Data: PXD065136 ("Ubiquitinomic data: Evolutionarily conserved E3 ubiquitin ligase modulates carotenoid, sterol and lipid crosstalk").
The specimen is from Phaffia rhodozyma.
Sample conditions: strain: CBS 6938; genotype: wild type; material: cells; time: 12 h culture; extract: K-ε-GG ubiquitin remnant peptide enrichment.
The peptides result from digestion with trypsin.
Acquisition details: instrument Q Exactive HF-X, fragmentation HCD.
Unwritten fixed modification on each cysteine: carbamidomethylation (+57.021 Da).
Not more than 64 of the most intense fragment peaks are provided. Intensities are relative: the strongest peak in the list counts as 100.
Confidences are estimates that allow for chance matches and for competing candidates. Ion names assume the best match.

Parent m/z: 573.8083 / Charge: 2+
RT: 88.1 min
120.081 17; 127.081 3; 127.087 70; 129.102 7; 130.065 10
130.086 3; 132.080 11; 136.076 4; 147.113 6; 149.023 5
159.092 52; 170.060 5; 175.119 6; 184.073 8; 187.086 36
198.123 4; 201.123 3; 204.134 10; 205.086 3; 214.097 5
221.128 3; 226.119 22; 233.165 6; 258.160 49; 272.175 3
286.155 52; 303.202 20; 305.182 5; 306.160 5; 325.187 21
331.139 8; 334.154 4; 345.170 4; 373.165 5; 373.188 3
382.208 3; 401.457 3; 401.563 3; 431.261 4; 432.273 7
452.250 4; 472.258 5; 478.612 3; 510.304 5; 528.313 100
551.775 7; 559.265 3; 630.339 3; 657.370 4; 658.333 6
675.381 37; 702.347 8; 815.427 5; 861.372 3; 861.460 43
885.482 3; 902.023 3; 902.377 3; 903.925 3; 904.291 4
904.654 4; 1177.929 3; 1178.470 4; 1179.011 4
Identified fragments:
  147.113 y1 +K
  204.134 y2 +G
  303.202 y3 +V
  431.261 y4 +Q
  528.313 y5 +P
  675.381 y6 +F
  861.460 y7 +W
  286.155 b2 +VW
  129.102 y1-H2O
  130.086 y1-NH3
  258.160 a2
  198.123 internal-PQ-CO
  226.119 internal-PQ
  306.160 internal-WF-CO
  325.187 internal-PQV
  334.154 internal-WF
  345.170 internal-WW-CO
  373.165 internal-WW
  373.188 internal-FPQ
  382.208 internal-PQVG
  472.258 internal-FPQV
  559.265 internal-WFPQ
  120.081 immonium F
  159.092 immonium W
Best candidate: VWWFPQVGK (confidence 99%)
Cleavages seen: 7 of 8
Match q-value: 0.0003
Species: Phaffia rhodozyma